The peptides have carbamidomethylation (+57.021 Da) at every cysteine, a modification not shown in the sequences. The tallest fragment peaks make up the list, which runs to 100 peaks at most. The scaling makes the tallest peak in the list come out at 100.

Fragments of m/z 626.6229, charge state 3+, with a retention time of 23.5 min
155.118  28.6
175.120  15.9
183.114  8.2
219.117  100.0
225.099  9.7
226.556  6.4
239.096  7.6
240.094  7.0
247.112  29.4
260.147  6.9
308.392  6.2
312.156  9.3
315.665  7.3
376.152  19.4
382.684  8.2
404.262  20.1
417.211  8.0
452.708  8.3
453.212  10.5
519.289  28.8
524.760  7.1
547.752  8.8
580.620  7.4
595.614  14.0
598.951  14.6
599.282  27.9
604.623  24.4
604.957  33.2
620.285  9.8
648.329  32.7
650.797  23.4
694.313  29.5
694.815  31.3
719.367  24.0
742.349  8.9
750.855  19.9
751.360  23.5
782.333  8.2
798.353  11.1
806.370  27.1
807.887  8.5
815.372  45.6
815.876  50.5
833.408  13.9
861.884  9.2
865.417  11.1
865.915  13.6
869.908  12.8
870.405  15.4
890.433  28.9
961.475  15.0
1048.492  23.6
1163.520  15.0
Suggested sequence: M(ox)VELSHDSAGNAEDTKR picked at isotope +2 (0.99)
PTMs: oxidation on M1 | Molecular formula: C74H122N24O31S | Calculated monoisotopic mass: 1874.8429 Da | Intensity explained: 76% | Bond coverage: 14 of 16 | Source protein: Clathrin light chain (CAUS1442_LOCUS13358, A0A7S0F5J0) | Residues: 216-232 | Protein's organism: Craspedostauros australis | Neutral mass: 1876.847 Da (M+2 peak)
Peaks accounted for: y1 = 175.12 | b2-CH4SO = 183.11 | a2 = 219.12 | internal SH = 225.10 | b2 = 247.11 | y4++ = 260.15 | b3-CH4SO = 312.16 | y5-H2O++ = 315.67 | b3 = 376.15 | y3 = 404.26 | y7++ = 417.21 | internal LSHD = 453.21 | y4 = 519.29 | y10++ = 524.76 | precursor-CH4SO+++ = 604.62 | precursor-CH4SO+++ isotope = 604.96 | precursor-NH3+++ = 620.29 | y5 = 648.33 | y12++ = 650.80 | y13++ = 694.31 | y13++ isotope = 694.82 | y6 = 719.37 | y14-NH3++ = 742.35 | y14++ = 750.86 | y14++ isotope = 751.36 | y15-H2O++ = 806.37 | y15++ = 815.37 | y15++ isotope = 815.88 | y7 = 833.41 | y8 = 890.43 | y9 = 961.48 | y10 = 1048.49 | y11 = 1163.52

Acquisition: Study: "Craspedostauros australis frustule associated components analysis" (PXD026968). Sampled organism(s): Craspedostauros australis. Digest: trypsin. Instrument | Q Exactive HF.